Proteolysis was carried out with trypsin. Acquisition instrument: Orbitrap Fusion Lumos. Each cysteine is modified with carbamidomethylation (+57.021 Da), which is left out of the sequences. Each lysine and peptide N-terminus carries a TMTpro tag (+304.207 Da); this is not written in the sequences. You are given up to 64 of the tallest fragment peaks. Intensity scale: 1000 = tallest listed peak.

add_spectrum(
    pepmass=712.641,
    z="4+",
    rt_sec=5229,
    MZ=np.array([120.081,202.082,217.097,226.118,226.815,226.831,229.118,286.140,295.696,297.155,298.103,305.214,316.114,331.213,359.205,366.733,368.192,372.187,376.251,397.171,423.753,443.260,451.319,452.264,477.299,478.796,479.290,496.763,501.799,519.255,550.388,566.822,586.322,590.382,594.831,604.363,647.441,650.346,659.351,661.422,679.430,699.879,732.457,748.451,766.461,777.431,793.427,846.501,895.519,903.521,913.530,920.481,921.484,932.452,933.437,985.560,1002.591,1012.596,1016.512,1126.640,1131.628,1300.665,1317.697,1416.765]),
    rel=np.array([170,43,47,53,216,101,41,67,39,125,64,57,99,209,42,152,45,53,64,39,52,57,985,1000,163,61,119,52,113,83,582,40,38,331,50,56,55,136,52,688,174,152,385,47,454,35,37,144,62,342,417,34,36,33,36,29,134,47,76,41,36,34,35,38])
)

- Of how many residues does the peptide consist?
  22 amino acid residues.

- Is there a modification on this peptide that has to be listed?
  No, nothing to report.

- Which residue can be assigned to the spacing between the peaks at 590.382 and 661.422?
  The gap comes to 71.040. The residue that fits is alanine (A), residue mass 71.037.

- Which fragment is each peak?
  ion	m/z
y1	451.32
y2	550.39
y3	679.43
y4	766.46
y5	913.53
y6	1012.60
y7	1126.64
b1	376.25
b2	477.30
b3	590.38
b4	661.42
b5	732.46
b6	846.50
b7	903.52
b8	1002.59
b9	1131.63
b11	1317.70
b12	1416.77
y3-H2O++	331.21
y4-H2O	748.45
y5-H2O	895.52
b8-NH3	985.56
b11-NH3	1300.67
int. SN	202.08
int. VE	229.12
int. GVE	286.14
int. EGE-H2O	298.10
int. EGE	316.11
int. ASNV	372.19
Imm-F	120.08
whole tag	305.21

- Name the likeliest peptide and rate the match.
  ATLAANGVEGEVFASNVFSEVK
Confidence in the match: confident, 99%

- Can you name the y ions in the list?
  y1, y2, y3, y4, y5, y6 and y7.

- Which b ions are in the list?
  b1, b2, b3, b4, b5, b6, b7, b8, b9, b11 and b12.

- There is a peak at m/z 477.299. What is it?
  m/z 477.299 is identified as b2, representing the first 2 residues (AT), charge 1+.

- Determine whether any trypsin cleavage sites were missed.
  None present.